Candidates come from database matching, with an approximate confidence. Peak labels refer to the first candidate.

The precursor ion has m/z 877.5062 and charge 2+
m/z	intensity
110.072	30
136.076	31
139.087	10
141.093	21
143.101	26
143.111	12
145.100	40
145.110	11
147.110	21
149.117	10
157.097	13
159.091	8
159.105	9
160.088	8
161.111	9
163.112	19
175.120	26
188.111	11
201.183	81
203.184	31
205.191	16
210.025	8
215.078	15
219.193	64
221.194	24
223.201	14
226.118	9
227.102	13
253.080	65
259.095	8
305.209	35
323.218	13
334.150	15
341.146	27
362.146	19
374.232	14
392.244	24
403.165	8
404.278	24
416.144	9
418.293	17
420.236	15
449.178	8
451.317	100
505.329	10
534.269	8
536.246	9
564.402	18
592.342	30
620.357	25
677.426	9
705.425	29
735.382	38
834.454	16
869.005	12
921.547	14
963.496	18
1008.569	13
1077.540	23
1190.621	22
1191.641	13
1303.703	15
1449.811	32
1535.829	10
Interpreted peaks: 451.32: y1 +K(itraq8), 564.40: y2 +I, 392.24: b1 +(itraq8)-S, 505.33: b2 +I, 620.36: b3 +D, 735.38: b4 +D, 834.45: b5 +V, 963.50: b6 +E, 1077.54: b7 +N, 1190.62: b8 +L, 1303.70: b9 +I, 869.01: p-17^2
Leading candidate: (itraq8)-SIDDVENLIK(itraq8), probability 99%
Modifications: an iTRAQ 8-plex tag on the N-terminus and an iTRAQ 8-plex tag on K10 | Monoisotopic mass: 1753.0083 Da | Explained intensity: 24% | Bond coverage: 9 of 9 | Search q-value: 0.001 | Source protein: Spectrin beta chain (C7M84_024728, A0A423U089) | Position in protein: 2047-2056 | Protein's organism: Penaeus vannamei | Observed mass: 1752.998 Da | Order not shown by the fragments: none

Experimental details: Species: Penaeus vannamei. Experimental condition: material: hepatopancreas; treatment: white spot syndrome virus infection; time: 12 h post infection. Digestion protease: trypsin. The experiment used Q Exactive HF as its mass spectrometer.